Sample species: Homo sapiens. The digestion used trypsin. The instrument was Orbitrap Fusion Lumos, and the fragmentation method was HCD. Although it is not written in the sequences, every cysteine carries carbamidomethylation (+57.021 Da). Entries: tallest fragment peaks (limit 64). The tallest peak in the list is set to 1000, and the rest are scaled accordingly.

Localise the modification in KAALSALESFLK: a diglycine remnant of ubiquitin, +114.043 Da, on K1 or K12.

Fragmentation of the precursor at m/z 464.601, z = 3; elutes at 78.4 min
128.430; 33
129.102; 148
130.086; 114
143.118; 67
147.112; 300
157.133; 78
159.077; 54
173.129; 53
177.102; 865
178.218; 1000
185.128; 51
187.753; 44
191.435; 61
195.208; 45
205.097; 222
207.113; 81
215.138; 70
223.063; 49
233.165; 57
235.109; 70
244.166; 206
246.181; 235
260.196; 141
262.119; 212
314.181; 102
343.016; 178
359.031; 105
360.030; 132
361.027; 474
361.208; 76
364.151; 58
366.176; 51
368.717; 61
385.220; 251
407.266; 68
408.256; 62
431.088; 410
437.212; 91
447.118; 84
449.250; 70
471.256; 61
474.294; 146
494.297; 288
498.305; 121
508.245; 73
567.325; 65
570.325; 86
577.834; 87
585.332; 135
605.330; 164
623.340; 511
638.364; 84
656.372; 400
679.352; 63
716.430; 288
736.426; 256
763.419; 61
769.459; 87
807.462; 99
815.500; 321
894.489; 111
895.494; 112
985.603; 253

With the modification at K1, the peptide reads K(+114.04)AALSALESFLK. Ion evidence (y(1) at 147.112, y(4) at 494.297 and b(6) at 656.372) fits K1, not K12.

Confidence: high
Peak identities: 147.112 [y(1)]; 260.196 [y(2)]; 407.266 [y(3)]; 494.297 [y(4)]; 623.340 [y(5)]; 736.426 [y(6)]; 368.717 [y(6)++]; 807.462 [y(7)]; 894.489 [y(8)]; 314.181 [b(2)]; 385.220 [b(3)]; 498.305 [b(4)]; 585.332 [b(5)]; 656.372 [b(6)]; 769.459 [b(7)]; 129.102 [y(1)-H2O]; 130.086 [y(1)-NH3]; 605.330 [y(5)-H2O]; 567.325 [b(5)-H2O]; 638.364 [b(6)-H2O]; 364.151 [internal ESF]; 895.494 [y(8) 13C]